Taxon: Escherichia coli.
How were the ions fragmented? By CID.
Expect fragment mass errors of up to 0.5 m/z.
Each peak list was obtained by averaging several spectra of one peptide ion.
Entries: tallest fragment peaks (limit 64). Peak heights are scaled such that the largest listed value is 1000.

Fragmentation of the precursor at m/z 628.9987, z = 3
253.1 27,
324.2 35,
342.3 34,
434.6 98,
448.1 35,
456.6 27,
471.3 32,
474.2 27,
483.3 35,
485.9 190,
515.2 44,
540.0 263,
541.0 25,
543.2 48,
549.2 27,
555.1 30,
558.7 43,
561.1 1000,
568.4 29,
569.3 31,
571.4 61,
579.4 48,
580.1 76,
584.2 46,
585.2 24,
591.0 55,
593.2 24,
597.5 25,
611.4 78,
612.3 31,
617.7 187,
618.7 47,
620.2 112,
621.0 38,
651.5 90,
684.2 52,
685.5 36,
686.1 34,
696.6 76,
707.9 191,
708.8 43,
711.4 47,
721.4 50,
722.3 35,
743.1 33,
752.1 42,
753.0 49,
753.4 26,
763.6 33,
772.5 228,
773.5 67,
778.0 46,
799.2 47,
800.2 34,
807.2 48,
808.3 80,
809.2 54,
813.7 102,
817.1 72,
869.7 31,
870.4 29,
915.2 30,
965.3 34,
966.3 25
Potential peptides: {"FGHEISEDALRDAIALK": "high"}
Share of listed intensity explained: 43%
Interpreted peaks:
y15^3+	561.1
y14^2+	772.5
y13^2+	707.9
y9^2+	485.9
b15^2+	813.7
y12^3+	434.6
y12^2+	651.5
b5	584.2
b3	342.3
b4	471.3